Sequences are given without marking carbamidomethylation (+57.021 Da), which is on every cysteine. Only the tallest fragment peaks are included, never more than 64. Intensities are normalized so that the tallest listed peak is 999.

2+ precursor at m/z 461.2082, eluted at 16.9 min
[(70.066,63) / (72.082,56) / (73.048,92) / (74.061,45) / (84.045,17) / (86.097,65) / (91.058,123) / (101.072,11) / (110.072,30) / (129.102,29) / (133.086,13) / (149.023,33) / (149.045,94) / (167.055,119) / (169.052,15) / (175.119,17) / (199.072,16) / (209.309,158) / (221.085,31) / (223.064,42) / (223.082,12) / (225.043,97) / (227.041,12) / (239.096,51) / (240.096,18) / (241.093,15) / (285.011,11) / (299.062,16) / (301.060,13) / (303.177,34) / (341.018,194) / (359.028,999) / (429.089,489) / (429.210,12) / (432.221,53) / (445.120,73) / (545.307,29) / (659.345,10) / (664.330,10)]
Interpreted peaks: [(86.097, "imm. L/I"), (432.221, "y3"), (303.177, "y2"), (545.307, "y4"), (175.119, "y1"), (84.045, "imm. E-H2O"), (199.072, "b2-CH4SO"), (429.210, "prec-CH4SO++"), (101.072, "imm. Q"), (659.345, "y5")]
Likeliest peptide: M[+15.9949]DNIEQR
Chance of being right: 90%
Modifications: oxidation on M1; Theoretical neutral mass: 920.4022 Da; Share of listed intensity explained: 8%; Cleavages seen: 5 of 6; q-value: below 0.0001; Source protein: Acyl carrier protein (acpP, Q0K8M2); Position in protein: 1-7; Species: Cupriavidus necator; Observed mass: 920.402 Da; Order not fixed by the main ion series: M1-D2

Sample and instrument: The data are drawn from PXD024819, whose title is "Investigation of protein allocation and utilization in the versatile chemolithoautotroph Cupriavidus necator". Taxon: Cupriavidus necator H16. The sample: strain: H16 (DSM 428); genome: GCA_000009285.2; material: whole cells; setting: chemostat steady state; medium: minimal medium, ammonium limitation (fructose carbon source); dilution rate: 0.20 per hour. Proteins were cut into peptides with trypsin. Measured on Q Exactive HF (HCD).